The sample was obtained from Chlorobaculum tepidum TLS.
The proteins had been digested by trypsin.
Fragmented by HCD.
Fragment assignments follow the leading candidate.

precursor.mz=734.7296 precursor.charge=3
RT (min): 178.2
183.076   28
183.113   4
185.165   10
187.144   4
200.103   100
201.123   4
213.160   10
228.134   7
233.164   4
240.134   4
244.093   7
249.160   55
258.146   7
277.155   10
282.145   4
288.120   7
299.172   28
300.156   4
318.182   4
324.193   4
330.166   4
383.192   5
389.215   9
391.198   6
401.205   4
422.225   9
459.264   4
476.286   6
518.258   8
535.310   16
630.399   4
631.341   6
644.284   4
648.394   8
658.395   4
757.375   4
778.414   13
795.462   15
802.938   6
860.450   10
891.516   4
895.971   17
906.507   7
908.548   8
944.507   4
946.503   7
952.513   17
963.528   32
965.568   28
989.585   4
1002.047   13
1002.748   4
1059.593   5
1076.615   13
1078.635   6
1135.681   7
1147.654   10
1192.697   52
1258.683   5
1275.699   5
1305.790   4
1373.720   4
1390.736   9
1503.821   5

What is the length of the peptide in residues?
20 residues.

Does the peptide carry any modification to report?
No, there is none to report.

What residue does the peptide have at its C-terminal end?
Lysine, written K.

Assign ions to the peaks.
b2-17 at 183.076 | int. VL-28 at 185.165 | b2 at 200.103 | int. VL at 213.160 | int. QV at 228.134 | int. DQ at 244.093 | y2-17 at 258.146 | b3-17 at 282.145 | int. ADT at 288.120 | b3 at 299.172 | int. LAD at 300.156 | int. DTL at 330.166 | y3 at 389.215 | int. LADT at 401.205 | y4 at 518.258 | y5 at 631.341 | y6 at 778.414 | y14^2+ at 802.938 | y15^2+ at 860.450 | y16^2+ at 895.971 | y7 at 906.507 | y8-17 at 946.503 | y17^2+ at 952.513 | y8 at 963.528 | y18^2+ at 1002.047 | y9-17 at 1059.593 | y9 at 1076.615 | y10 at 1147.654 | y11-17 at 1258.683 | y11 at 1275.699 | y12-17 at 1373.720 | y12 at 1390.736 | y13 at 1503.821

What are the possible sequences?
AQVLADTLDQAIGKFLENQK, probability 0.99
Looks chimeric with: YLGGLGLFILSTSK (2+), giving b2 at 277.155 | b4 at 391.198 | y4 at 422.225 | y5 at 535.310 | y6 at 648.394 | y7 at 795.462 | y8 at 908.548 | y9 at 965.568 | y11 at 1135.681 | y12 at 1192.697 | y13 at 1305.790